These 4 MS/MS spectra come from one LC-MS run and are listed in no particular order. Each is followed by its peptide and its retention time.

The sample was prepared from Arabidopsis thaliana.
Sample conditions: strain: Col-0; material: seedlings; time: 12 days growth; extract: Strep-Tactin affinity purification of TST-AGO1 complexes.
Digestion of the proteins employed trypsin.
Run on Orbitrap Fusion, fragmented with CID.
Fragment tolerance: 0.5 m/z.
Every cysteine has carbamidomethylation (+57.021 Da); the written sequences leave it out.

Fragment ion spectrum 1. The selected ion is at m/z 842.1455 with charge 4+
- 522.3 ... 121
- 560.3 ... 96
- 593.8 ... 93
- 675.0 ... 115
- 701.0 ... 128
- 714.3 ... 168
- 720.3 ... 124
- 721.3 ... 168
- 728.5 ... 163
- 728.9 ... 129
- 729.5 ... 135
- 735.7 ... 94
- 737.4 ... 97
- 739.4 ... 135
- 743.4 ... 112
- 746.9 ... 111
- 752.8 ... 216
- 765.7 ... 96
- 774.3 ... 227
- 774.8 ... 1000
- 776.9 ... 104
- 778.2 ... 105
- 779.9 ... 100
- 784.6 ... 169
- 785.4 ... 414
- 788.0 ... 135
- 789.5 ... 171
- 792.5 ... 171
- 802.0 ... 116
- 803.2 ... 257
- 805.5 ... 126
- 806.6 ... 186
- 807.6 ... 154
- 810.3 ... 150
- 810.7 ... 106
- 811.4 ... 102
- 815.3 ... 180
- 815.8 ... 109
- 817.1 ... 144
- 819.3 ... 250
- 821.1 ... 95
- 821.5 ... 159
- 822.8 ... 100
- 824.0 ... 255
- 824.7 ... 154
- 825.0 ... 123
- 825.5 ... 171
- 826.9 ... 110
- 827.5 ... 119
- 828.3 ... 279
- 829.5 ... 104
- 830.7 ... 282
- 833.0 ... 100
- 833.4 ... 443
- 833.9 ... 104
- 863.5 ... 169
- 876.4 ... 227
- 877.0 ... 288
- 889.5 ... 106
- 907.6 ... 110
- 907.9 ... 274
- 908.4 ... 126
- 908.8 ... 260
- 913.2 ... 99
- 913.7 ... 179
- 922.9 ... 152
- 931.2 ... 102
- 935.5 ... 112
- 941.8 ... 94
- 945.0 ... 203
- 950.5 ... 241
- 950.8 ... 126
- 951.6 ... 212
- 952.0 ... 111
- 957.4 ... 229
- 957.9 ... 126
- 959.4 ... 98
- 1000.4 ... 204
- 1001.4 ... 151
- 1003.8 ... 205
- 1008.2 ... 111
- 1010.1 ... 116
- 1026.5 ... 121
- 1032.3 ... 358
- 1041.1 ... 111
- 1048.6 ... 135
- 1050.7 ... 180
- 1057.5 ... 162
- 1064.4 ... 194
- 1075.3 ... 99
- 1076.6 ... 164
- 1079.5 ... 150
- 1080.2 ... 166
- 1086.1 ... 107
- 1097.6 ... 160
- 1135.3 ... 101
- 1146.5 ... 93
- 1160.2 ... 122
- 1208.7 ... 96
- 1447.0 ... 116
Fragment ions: 863.5 -> y8; 950.5 -> y9; 1097.6 -> y10; 785.4 -> y15(2+); 1000.4 -> y18(2+); 1032.3 -> y28(3+); 739.4 -> b7; 935.5 -> b9; 1048.6 -> b10; 1135.3 -> b21(2+); 907.6 -> y17(2+) or a9; 1079.5 -> y20(2+) or y10-H2O; 1208.7 -> b11 or b22(2+)
Candidate peptides:
1) ASISHDQPVLCSAWKDDGTTVFSGGCDKQAK (0.99)
Elution time: 43.8 minutes

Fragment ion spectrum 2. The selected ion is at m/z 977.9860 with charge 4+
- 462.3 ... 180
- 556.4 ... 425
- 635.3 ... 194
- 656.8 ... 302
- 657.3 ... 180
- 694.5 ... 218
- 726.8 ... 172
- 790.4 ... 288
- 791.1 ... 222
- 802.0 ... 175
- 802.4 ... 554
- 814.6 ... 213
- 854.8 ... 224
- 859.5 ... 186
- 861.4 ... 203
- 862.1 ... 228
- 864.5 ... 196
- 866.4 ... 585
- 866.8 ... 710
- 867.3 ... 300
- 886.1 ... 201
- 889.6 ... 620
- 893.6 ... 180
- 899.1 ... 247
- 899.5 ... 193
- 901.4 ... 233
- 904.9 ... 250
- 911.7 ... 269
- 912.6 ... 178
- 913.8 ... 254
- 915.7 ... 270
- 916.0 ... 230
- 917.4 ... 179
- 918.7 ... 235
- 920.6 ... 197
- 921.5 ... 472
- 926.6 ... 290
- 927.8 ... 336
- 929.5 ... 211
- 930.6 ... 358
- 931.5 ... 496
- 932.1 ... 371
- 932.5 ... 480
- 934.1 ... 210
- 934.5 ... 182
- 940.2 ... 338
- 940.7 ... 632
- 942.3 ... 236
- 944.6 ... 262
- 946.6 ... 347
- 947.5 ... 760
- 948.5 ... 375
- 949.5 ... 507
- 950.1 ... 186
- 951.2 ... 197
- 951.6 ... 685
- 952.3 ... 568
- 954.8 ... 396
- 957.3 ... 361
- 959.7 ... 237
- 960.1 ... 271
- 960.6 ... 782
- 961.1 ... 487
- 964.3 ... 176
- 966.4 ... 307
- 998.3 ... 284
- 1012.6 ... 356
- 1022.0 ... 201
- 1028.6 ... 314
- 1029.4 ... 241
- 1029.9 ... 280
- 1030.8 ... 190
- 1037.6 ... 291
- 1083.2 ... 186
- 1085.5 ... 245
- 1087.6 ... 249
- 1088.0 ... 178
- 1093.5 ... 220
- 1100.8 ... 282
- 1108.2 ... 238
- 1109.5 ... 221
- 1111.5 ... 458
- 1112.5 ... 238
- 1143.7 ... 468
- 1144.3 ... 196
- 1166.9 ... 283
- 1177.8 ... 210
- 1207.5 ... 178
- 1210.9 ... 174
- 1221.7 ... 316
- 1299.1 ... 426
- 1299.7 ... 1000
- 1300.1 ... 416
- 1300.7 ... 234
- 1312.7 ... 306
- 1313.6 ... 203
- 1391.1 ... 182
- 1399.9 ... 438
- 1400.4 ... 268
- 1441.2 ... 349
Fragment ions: 462.3 -> y4; 802.4 -> y7; 917.4 -> y8; 1299.1 -> y22(2+); 866.8 -> y22(3+); 1399.9 -> y24(2+); 556.4 -> b5; 1012.6 -> b9; 1111.5 -> b10; 1312.7 -> b12; 656.8 -> b12(2+); 926.6 -> b17(2+); 954.8 -> b25(3+); 899.5 -> b8 or y8-H2O; 1112.5 -> b10 isotope; 1313.6 -> b12 isotope
Candidate peptides:
1) KIVQSLTEIVNSPEAEIYAMLKECNMDPNETVSR (0.99)
Elution time: 72.2 minutes

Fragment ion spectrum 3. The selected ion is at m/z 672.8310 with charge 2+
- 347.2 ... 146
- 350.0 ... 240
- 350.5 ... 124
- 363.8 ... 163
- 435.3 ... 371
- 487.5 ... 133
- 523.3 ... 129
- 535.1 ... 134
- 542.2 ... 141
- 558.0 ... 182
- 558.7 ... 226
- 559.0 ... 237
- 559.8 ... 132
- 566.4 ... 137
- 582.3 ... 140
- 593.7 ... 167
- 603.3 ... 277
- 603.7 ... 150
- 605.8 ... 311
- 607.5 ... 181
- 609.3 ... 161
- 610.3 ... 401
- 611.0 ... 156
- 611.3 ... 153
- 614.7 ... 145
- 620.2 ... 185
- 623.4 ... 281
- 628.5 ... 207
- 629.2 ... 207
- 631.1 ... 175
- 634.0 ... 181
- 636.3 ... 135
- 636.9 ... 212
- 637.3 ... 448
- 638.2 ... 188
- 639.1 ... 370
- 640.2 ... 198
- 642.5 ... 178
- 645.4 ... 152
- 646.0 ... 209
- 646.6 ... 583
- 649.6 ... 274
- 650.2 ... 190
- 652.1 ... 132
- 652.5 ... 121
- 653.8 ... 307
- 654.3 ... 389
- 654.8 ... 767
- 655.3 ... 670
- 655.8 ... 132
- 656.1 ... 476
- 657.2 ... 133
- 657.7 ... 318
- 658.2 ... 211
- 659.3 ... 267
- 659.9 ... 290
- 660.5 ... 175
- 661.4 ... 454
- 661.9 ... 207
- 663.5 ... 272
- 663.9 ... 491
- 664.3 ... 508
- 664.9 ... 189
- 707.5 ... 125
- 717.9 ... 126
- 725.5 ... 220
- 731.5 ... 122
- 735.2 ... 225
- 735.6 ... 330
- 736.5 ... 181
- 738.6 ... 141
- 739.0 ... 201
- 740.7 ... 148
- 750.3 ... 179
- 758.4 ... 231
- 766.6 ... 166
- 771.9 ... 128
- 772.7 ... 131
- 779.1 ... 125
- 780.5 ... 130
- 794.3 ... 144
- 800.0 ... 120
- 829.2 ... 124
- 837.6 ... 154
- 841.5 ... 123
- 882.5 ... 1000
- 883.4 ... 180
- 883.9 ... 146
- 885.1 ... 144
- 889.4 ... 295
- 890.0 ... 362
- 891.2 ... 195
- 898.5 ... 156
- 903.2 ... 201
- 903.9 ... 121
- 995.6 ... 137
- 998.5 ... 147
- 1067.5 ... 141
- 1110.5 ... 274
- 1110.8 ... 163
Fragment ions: 347.2 -> y3; 735.6 -> y6; 882.5 -> y7; 995.6 -> y8; 1110.5 -> y9; 350.0 -> b3; 610.3 -> b5; 725.5 -> b6; 998.5 -> b8; 1067.5 -> b9-H2O; 664.3 -> precursor-H2O(2+); 736.5 -> y6 isotope; 883.4 -> y7 isotope
Candidate peptides:
1) FSDLFDCLSLK (0.99)
Elution time: 66.5 minutes

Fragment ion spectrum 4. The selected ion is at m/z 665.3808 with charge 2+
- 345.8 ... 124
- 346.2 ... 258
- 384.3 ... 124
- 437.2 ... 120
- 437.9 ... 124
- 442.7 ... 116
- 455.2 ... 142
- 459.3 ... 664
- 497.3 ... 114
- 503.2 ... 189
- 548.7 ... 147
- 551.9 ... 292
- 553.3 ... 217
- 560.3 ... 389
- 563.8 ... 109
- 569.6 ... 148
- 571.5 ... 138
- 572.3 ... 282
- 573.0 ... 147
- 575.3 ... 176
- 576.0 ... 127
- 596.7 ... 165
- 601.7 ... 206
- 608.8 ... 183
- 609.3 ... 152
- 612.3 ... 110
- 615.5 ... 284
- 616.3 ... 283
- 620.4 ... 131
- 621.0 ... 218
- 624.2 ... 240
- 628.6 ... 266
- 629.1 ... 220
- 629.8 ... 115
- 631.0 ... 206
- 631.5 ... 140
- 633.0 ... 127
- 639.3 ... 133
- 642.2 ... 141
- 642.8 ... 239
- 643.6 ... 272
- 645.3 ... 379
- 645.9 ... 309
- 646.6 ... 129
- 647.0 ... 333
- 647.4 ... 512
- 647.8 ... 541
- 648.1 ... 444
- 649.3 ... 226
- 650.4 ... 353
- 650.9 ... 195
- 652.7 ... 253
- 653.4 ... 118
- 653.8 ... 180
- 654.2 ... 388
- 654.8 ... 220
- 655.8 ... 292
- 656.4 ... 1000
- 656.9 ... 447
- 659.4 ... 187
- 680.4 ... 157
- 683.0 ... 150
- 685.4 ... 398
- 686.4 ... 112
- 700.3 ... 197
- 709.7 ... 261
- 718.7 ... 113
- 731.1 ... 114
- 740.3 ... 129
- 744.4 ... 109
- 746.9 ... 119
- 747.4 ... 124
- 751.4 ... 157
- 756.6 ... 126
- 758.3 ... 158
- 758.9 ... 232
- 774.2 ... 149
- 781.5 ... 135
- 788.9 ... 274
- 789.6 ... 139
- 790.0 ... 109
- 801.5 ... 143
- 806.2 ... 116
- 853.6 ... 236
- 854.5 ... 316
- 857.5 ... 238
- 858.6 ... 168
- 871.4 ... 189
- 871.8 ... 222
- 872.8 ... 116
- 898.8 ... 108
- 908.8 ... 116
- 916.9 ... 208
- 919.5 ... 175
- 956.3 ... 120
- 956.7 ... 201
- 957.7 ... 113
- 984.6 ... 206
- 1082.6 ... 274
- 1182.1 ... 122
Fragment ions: 346.2 -> y3; 459.3 -> y4; 572.3 -> y5; 685.4 -> y6; 857.5 -> y8; 645.3 -> b8; 871.4 -> b10; 984.6 -> b11; 455.2 -> b6-H2O; 656.4 -> precursor-H2O(2+); 686.4 -> y6 isotope; 858.6 -> y8 isotope
Candidate peptides:
1) GGSTAVTAILINGR (0.99)
Elution time: 48.5 minutes